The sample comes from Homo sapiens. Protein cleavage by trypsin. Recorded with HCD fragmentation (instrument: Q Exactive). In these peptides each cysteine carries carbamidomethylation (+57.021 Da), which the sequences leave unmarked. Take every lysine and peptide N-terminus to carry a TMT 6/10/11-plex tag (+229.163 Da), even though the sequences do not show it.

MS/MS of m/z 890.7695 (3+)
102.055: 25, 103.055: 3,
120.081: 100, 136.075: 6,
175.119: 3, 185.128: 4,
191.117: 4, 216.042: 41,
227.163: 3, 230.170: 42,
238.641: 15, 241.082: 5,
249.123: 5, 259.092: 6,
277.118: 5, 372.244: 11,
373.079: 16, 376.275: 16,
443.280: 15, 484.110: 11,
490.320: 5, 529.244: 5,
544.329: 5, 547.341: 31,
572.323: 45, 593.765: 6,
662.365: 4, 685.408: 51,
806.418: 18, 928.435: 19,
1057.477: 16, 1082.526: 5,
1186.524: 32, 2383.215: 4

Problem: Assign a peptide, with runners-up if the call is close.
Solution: AAAEIY(ph)EEFLAAFEGSDGNK (99%)

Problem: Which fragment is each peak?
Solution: 102.055 [immonium E] | 120.081 [immonium F] | 136.075 [immonium Y] | 185.128 [internal-LA] | 216.042 [immonium Y(ph)] | 230.170 [cleaved tag] | 241.082 [internal-EE-H2O] | 249.123 [internal-EF-CO] | 259.092 [internal-EE] | 277.118 [internal-EF] | 372.244 [b2] | 373.079 [internal-Y(ph)E] | 376.275 [y1] | 443.280 [b3] | 490.320 [y2] | 544.329 [a4] | 547.341 [y3] | 572.323 [b4] | 662.365 [y4] | 685.408 [b5] | 806.418 [y6] | 928.435 [b6] | 1057.477 [b7] | 1082.526 [y8] | 1186.524 [b8]

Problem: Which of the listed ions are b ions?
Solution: b2, b3, b4, b5, b6, b7 and b8.

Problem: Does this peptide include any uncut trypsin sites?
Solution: Count: 0.